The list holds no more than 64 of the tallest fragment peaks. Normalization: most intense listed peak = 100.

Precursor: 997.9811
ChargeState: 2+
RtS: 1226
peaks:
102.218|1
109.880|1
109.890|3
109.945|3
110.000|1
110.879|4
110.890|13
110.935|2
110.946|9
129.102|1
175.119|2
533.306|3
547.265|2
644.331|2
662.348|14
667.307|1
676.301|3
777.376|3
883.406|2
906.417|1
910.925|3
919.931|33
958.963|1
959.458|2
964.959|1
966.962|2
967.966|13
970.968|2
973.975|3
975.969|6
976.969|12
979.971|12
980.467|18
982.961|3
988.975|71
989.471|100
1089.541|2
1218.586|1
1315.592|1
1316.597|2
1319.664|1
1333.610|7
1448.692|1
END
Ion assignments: {"175.12": "y1 +R", "533.31": "y5", "662.35": "y6 +E", "777.38": "y7 +D", "906.42": "y8 +E", "1319.66": "y12", "1448.69": "y13 +E", "919.93": "y17++", "547.27": "b5", "676.30": "b6 +E", "1089.54": "b10", "1218.59": "b11 +E", "1333.61": "b12 +D", "667.31": "b12++", "910.93": "b17++", "644.33": "y6-H2O", "1315.59": "b12-H2O", "1316.60": "b12-NH3", "988.98": "p-H2O++", "989.47": "p-NH3++"}
Match: RGGFEEIGSREDELTGSR
Confidence in the match: good
Mods: none; Molecular formula: C81H131N27O32; Theoretical neutral mass: 1993.9453 Da; Cleavages seen: 8 of 17; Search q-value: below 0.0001; Protein's organism: Akkermansia muciniphila; Residues whose order the peaks leave open: G2-E5, I7-R10, L14-S17

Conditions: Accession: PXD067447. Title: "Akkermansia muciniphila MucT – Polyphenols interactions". Source organism: Akkermansia muciniphila ATCC BAA-835. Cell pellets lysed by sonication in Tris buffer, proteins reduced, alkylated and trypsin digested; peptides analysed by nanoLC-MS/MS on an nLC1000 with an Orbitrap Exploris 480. Experimental condition: strain: MucT (ATCC BAA-835); material: cells; medium: basal medium; treatment: vehicle control; time: 21 h. The digestion used trypsin. MS/MS on Orbitrap Exploris 480, fragmentation by HCD.